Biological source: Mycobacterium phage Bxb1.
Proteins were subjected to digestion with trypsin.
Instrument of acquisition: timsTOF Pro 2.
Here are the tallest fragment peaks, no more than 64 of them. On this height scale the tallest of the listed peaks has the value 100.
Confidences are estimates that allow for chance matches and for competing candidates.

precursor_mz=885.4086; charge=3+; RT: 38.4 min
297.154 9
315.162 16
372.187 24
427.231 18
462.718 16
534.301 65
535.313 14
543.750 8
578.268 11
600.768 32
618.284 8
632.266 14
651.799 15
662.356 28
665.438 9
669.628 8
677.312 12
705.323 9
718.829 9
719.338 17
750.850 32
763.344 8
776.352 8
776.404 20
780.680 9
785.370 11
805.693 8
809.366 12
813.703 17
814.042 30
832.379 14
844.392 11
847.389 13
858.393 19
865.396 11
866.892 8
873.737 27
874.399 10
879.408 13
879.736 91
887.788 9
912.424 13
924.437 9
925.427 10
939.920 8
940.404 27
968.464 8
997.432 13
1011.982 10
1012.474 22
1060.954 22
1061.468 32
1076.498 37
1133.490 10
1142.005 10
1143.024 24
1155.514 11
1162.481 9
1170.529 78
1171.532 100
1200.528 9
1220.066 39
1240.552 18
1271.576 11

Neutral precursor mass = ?
2653.204 Da, found by subtracting 1.00728 from the m/z and multiplying the difference by 3.

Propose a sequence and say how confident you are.
NTVGMESLHWPTTNYM(+15.99)NQPYVR (near certain, 99%)

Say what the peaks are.
ion	m/z
y4+	534.301
y5+	662.356
y6+	776.404
y8++	543.750
y9+	1200.528
y9++	600.768
y15++	968.464
y16++	1011.982
y17++	1076.498
y18++	1142.005
y19++	1170.529
y19+++	780.680
y20++	1220.066
y20+++	813.703
y21+++	847.389
b3+	315.162
b4+	372.187
b6+	632.266
b8+	832.379
b10+	1155.514
b10++	578.268
b12++	677.312
b16++	939.920
b18++	1060.954
b21++	1240.552
y18-NH3++	1133.490
b3-H2O+	297.154
b11-NH3++	618.284
b13-H2O++	718.829
b13-NH3++	719.338
b14-NH3++	776.352
precursor-H2O+++	879.408
precursor-NH3+++	879.736
y20+++ M+1	814.042